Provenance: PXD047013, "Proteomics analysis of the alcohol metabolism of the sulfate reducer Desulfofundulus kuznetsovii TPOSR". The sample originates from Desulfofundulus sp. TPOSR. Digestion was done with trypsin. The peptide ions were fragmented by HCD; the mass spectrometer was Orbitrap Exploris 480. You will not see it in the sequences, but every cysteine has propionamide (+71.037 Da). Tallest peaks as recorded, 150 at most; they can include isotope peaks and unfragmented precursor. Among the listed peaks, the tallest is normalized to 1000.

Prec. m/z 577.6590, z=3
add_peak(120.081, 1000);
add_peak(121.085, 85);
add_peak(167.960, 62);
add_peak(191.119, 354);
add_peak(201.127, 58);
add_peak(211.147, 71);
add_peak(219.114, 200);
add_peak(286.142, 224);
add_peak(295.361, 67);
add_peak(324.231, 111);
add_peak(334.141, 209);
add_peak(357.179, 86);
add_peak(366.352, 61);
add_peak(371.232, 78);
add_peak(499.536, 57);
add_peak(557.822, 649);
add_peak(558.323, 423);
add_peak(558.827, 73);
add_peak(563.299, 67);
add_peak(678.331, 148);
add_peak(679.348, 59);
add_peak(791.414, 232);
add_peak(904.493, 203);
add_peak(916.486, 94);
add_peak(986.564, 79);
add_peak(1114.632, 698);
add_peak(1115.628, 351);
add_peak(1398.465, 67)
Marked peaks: imm F = 120.081 | imm F 13C = 121.085 | a2 = 191.119 | int. IP = 211.147 | b2 = 219.114 | int. DLG = 286.142 | int. IPL = 324.231 | b3 = 334.141 | int. ADLG = 357.179 | y9^2 = 557.822 | y9^2 13C = 558.323 | y9^2 13C2 = 558.827 | y4 = 563.299 | y5 = 678.331 | y6 = 791.414 | y7 = 904.493 | y9 = 1114.632 | y9 13C = 1115.628
First choice: FADLGIPLLIDEMRK
Assignment confidence: almost certain, 99%
Formula: C79H131N19O22S; Monoisotopic mass: 1729.9437 Da; Precursor error: +6.6 ppm; Matched intensity: 88%; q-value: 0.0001